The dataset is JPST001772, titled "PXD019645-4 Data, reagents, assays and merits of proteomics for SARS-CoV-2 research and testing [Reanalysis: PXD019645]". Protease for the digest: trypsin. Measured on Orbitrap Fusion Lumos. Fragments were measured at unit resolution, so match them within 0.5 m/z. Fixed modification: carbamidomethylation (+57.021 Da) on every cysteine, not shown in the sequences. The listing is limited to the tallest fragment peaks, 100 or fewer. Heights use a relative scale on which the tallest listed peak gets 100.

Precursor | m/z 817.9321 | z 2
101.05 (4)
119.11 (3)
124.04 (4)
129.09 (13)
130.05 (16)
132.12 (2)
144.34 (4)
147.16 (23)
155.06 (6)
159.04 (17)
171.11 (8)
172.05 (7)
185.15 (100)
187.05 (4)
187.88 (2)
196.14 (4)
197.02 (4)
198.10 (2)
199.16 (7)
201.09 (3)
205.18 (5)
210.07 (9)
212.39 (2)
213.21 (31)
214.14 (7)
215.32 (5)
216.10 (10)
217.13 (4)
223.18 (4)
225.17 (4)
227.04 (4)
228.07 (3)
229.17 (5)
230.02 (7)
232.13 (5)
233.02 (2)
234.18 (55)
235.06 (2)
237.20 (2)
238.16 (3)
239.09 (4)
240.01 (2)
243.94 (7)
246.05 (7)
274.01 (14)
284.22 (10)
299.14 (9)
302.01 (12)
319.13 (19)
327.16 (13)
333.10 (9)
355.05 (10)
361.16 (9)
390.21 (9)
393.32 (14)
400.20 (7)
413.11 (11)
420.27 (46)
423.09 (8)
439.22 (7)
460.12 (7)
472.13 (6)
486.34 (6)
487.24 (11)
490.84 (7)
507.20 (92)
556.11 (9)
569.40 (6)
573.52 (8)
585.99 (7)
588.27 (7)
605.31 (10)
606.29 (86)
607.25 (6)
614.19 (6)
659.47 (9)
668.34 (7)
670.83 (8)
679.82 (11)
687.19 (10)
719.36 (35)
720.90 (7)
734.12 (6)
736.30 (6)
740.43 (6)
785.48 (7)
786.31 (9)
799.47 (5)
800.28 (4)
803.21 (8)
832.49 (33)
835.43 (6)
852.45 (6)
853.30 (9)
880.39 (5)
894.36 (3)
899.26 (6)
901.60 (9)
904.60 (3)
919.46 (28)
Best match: LVNGM[Oxidation]GQSLIVSWSK
Assignment confidence: firm, 99%
Could also be: none
Monoisotopic mass: 1633.8498 Da
Precursor mass error: -0.1 ppm
Matched intensity: 54%
Bond coverage: 10 of 14
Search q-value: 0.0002
Interpreted peaks:
129.09	y(1)-H2O+
130.05	y(1)-NH3+
147.16	y(1)+
159.04	imm(W)
185.15	a(2)+
213.21	b(2)+
216.10	y(2)-H2O+
234.18	y(2)+
299.14	a(3)+
327.16	b(3)+
420.27	y(3)+
507.20	y(4)+
606.29	y(5)+
607.25	y(5)+ M+1
719.36	y(6)+
786.31	b(8)-NH3+
832.49	y(7)+
919.46	y(8)+